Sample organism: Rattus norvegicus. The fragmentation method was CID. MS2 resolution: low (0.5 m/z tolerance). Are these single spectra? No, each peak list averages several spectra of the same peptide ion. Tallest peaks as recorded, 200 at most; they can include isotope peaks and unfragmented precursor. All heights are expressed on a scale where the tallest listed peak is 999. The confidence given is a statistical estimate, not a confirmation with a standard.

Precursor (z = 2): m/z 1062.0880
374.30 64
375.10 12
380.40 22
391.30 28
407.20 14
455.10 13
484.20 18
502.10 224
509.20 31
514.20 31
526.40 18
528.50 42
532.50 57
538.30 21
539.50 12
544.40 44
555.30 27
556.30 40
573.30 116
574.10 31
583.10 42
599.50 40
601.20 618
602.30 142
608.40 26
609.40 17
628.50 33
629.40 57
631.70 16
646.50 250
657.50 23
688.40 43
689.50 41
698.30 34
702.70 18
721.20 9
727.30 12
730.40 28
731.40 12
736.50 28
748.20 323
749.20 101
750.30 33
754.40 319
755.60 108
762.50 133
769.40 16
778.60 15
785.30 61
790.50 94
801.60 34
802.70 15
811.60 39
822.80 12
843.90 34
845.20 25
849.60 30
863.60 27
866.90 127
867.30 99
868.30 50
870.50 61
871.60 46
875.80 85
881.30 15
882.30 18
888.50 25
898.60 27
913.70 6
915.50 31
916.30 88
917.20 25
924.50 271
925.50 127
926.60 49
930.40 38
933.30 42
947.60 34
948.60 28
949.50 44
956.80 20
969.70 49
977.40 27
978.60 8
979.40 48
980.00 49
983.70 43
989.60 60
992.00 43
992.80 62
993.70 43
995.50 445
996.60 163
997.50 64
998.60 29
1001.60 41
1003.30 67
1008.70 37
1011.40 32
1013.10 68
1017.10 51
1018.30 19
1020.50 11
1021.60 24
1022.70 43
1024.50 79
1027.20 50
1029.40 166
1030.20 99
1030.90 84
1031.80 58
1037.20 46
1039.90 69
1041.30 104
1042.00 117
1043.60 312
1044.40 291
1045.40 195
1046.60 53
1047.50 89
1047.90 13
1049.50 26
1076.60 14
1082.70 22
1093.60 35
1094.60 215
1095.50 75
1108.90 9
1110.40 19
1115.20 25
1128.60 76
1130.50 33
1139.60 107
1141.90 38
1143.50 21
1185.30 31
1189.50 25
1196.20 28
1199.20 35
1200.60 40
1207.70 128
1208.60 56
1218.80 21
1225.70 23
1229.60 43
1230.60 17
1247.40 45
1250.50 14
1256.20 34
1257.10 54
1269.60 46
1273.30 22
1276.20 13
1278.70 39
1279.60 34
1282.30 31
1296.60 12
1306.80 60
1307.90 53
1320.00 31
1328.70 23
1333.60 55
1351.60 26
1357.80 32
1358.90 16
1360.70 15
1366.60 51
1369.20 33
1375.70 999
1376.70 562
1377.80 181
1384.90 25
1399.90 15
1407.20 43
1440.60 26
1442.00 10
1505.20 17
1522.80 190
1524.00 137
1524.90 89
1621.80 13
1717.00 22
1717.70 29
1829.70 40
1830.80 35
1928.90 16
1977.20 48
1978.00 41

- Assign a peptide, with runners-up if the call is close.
  Q[-17.0265]FDQVFPALVAGLPIHLFK
Estimated probability: 99%
Runners-up: -

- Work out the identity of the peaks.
  407.20 is y3 | 502.10 is b4 | 573.30 is a5 | 583.10 is b5-H2O | 601.20 is b5 | 602.30 is b5+i | 748.20 is b6 | 749.20 is b6+i | 754.40 is y6 | 755.60 is y6+i | 845.20 is b7 | 875.80 is y16^2 | 916.30 is b8 | 917.20 is b8+i | 924.50 is y8 | 925.50 is y8+i | 995.50 is y9 | 996.60 is y9+i | 1011.40 is b9-H2O | 1029.40 is b9 | 1094.60 is y10 | 1095.50 is y10+i | 1128.60 is b10 | 1207.70 is y11 | 1208.60 is y11+i | 1278.70 is y12 | 1279.60 is y12+i | 1351.60 is b13-H2O | 1375.70 is y13 | 1376.70 is y13+i | 1522.80 is y14 | 1524.00 is y14+i

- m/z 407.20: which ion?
  m/z 407.20 corresponds to y3, i.e. the last 3 residues (LFK), charge 1+.

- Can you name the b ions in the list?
  b4, b5, b6, b7, b8, b9 and b10.

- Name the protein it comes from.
  Cytochrome P450 7A1 (Cyp7a1, P18125), residues 211 to 229.